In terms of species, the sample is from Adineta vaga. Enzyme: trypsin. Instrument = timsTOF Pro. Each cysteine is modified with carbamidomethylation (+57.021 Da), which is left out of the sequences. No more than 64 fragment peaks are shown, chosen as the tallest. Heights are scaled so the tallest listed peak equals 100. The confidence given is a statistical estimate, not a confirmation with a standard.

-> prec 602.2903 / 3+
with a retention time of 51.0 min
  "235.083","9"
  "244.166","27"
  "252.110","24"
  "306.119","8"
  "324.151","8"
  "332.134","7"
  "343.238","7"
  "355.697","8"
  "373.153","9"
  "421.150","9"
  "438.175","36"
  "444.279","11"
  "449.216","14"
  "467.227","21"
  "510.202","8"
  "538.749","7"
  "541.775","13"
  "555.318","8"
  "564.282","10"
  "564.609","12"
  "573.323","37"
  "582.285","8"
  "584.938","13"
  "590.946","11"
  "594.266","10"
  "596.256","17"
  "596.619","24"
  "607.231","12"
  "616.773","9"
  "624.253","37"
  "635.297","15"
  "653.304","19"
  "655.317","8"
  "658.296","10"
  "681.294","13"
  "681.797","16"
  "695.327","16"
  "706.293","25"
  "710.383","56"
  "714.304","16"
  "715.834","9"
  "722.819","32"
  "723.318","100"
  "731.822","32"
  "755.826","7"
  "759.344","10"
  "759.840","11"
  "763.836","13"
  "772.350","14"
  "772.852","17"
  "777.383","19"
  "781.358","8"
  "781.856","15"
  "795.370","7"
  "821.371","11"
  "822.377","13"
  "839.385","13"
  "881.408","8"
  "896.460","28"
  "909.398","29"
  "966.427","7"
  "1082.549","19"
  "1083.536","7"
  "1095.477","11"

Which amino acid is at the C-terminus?
The residue is lysine (K).

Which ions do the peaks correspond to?
235.083 -> b2-NH3, 244.166 -> y2, 252.110 -> b2, 306.119 -> b3-NH3, 343.238 -> y3, 355.697 -> y6 2+, 373.153 -> int(ADW), 421.150 -> b4-NH3, 438.175 -> b4, 444.279 -> y4, 467.227 -> int(HETV), 541.775 -> y8 2+, 555.318 -> y5-H2O, 573.323 -> y5, 596.256 -> a5, 596.619 -> parent-NH3 3+, 607.231 -> b5-NH3, 616.773 -> b9 2+, 624.253 -> b5, 681.294 -> b10 2+, 681.797 -> b10 2+ M+1, 695.327 -> a6, 706.293 -> b6-NH3, 710.383 -> y6, 722.819 -> b11-H2O 2+, 723.318 -> b6, 731.822 -> b11 2+, 772.350 -> b12-H2O 2+, 772.852 -> b12-NH3 2+, 777.383 -> y12 2+, 781.358 -> b12 2+, 781.856 -> b12 2+ M+1, 821.371 -> b13-NH3 2+, 881.408 -> a7, 896.460 -> y7, 909.398 -> b7, 1082.549 -> y8, 1095.477 -> b8

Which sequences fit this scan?
NHADWVWWHETVPK
How sure: near certain

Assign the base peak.
At m/z 723.318: b6, corresponding to the first 6 residues (NHADWV), charge 1+.

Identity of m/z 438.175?
m/z 438.175 is identified as b4, representing the first 4 residues (NHAD), charge 1+.